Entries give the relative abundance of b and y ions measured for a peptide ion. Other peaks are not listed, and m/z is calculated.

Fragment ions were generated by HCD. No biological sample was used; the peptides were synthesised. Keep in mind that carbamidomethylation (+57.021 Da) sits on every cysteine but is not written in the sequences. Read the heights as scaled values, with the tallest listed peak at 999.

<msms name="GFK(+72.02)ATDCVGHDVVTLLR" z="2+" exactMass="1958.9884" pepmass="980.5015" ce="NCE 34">
<peaks>
  <p peak_mz="175.119" y="478" ann="y(1)"/>
  <p peak_mz="205.097" y="107" ann="b(2)"/>
  <p peak_mz="288.203" y="271" ann="y(2)"/>
  <p peak_mz="401.287" y="117" ann="y(3)"/>
  <p peak_mz="405.213" y="644" ann="b(3)"/>
  <p peak_mz="476.250" y="72" ann="b(4)"/>
  <p peak_mz="502.335" y="240" ann="y(4)"/>
  <p peak_mz="601.403" y="201" ann="y(5)"/>
  <p peak_mz="700.472" y="417" ann="y(6)"/>
  <p peak_mz="815.499" y="337" ann="y(7)"/>
  <p peak_mz="952.557" y="210" ann="y(8)"/>
  <p peak_mz="1009.579" y="999" ann="y(9)"/>
  <p peak_mz="1108.647" y="176" ann="y(10)"/>
</peaks>
</msms>

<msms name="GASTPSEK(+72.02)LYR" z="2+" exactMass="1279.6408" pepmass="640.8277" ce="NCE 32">
<peaks>
  <p peak_mz="129.066" y="244" ann="b(2)"/>
  <p peak_mz="175.119" y="143" ann="y(1)"/>
  <p peak_mz="216.098" y="86" ann="b(3)"/>
  <p peak_mz="317.146" y="25" ann="b(4)"/>
  <p peak_mz="338.182" y="129" ann="y(2)"/>
  <p peak_mz="414.198" y="5" ann="b(5)"/>
  <p peak_mz="451.266" y="27" ann="y(3)"/>
  <p peak_mz="482.759" y="503" ann="y(7)^2+"/>
  <p peak_mz="501.230" y="6" ann="b(6)"/>
  <p peak_mz="533.282" y="46" ann="y(8)^2+"/>
  <p peak_mz="612.317" y="10" ann="y(10)^2+"/>
  <p peak_mz="630.273" y="40" ann="b(7)"/>
  <p peak_mz="651.382" y="95" ann="y(4)"/>
  <p peak_mz="780.425" y="82" ann="y(5)"/>
  <p peak_mz="867.457" y="205" ann="y(6)"/>
  <p peak_mz="964.510" y="999" ann="y(7)"/>
  <p peak_mz="1065.557" y="49" ann="y(8)"/>
  <p peak_mz="1152.589" y="55" ann="y(9)"/>
</peaks>
</msms>

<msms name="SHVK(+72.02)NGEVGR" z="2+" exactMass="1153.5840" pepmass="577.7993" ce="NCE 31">
<peaks>
  <p peak_mz="175.119" y="118" ann="y(1)"/>
  <p peak_mz="225.098" y="999" ann="b(2)"/>
  <p peak_mz="232.140" y="190" ann="y(2)"/>
  <p peak_mz="324.167" y="376" ann="b(3)"/>
  <p peak_mz="331.209" y="89" ann="y(3)"/>
  <p peak_mz="416.220" y="15" ann="y(7)^2+"/>
  <p peak_mz="460.251" y="39" ann="y(4)"/>
  <p peak_mz="465.754" y="20" ann="y(8)^2+"/>
  <p peak_mz="517.273" y="84" ann="y(5)"/>
  <p peak_mz="524.283" y="86" ann="b(4)"/>
  <p peak_mz="534.283" y="213" ann="y(9)^2+"/>
  <p peak_mz="631.316" y="226" ann="y(6)"/>
  <p peak_mz="638.326" y="18" ann="b(5)"/>
  <p peak_mz="695.347" y="10" ann="b(6)"/>
  <p peak_mz="824.390" y="24" ann="b(7)"/>
  <p peak_mz="831.432" y="493" ann="y(7)"/>
  <p peak_mz="923.458" y="18" ann="b(8)"/>
  <p peak_mz="930.500" y="578" ann="y(8)"/>
  <p peak_mz="980.480" y="5" ann="b(9)"/>
</peaks>
</msms>

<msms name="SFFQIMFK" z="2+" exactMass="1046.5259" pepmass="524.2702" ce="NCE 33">
<peaks>
  <p peak_mz="147.113" y="423" ann="y(1)"/>
  <p peak_mz="235.108" y="531" ann="b(2)"/>
  <p peak_mz="294.181" y="639" ann="y(2)"/>
  <p peak_mz="425.222" y="599" ann="y(3)"/>
  <p peak_mz="538.306" y="354" ann="y(4)"/>
  <p peak_mz="666.364" y="180" ann="y(5)"/>
  <p peak_mz="813.433" y="999" ann="y(6)"/>
</peaks>
</msms>

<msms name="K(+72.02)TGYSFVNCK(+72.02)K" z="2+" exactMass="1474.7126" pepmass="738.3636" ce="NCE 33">
<peaks>
  <p peak_mz="147.113" y="275" ann="y(1)"/>
  <p peak_mz="302.171" y="999" ann="b(2)"/>
  <p peak_mz="347.229" y="589" ann="y(2)"/>
  <p peak_mz="359.193" y="797" ann="b(3)"/>
  <p peak_mz="522.256" y="81" ann="b(4)"/>
  <p peak_mz="609.288" y="72" ann="b(5)"/>
  <p peak_mz="1174.556" y="386" ann="y(9)"/>
</peaks>
</msms>

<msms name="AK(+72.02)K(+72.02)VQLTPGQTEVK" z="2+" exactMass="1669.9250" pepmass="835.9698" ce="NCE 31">
<peaks>
  <p peak_mz="147.113" y="131" ann="y(1)"/>
  <p peak_mz="246.181" y="38" ann="y(2)"/>
  <p peak_mz="272.160" y="567" ann="b(2)"/>
  <p peak_mz="375.224" y="52" ann="y(3)"/>
  <p peak_mz="472.277" y="999" ann="b(3)"/>
  <p peak_mz="476.271" y="88" ann="y(4)"/>
  <p peak_mz="534.308" y="3" ann="b(9)^2+"/>
  <p peak_mz="571.345" y="117" ann="b(4)"/>
  <p peak_mz="600.335" y="18" ann="y(11)^2+"/>
  <p peak_mz="604.330" y="22" ann="y(5)"/>
  <p peak_mz="661.352" y="36" ann="y(6)"/>
  <p peak_mz="758.404" y="753" ann="y(7)"/>
  <p peak_mz="812.488" y="35" ann="b(6)"/>
  <p peak_mz="859.452" y="371" ann="y(8)"/>
  <p peak_mz="913.535" y="64" ann="b(7)"/>
  <p peak_mz="972.536" y="223" ann="y(9)"/>
  <p peak_mz="1010.588" y="28" ann="b(8)"/>
  <p peak_mz="1100.595" y="413" ann="y(10)"/>
  <p peak_mz="1199.663" y="381" ann="y(11)"/>
  <p peak_mz="1399.779" y="205" ann="y(12)"/>
</peaks>
</msms>

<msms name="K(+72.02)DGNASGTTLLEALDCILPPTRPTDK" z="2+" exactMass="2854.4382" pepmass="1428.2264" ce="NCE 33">
<peaks>
  <p peak_mz="147.113" y="14" ann="y(1)"/>
  <p peak_mz="316.150" y="57" ann="b(2)"/>
  <p peak_mz="373.172" y="22" ann="b(3)"/>
  <p peak_mz="460.240" y="30" ann="y(4)"/>
  <p peak_mz="487.215" y="69" ann="b(4)"/>
  <p peak_mz="558.252" y="104" ann="b(5)"/>
  <p peak_mz="616.341" y="22" ann="y(5)"/>
  <p peak_mz="645.284" y="18" ann="b(6)"/>
  <p peak_mz="702.305" y="14" ann="b(7)"/>
  <p peak_mz="803.353" y="14" ann="b(8)"/>
  <p peak_mz="814.442" y="86" ann="y(7)"/>
  <p peak_mz="904.401" y="16" ann="b(9)"/>
  <p peak_mz="911.495" y="999" ann="y(8)"/>
  <p peak_mz="1017.485" y="25" ann="b(10)"/>
  <p peak_mz="1024.579" y="146" ann="y(9)"/>
  <p peak_mz="1130.569" y="27" ann="b(11)"/>
  <p peak_mz="1137.663" y="15" ann="y(10)"/>
  <p peak_mz="1259.611" y="28" ann="b(12)"/>
  <p peak_mz="1328.168" y="18" ann="y(25)^2+"/>
  <p peak_mz="1330.649" y="20" ann="b(13)"/>
</peaks>
</msms>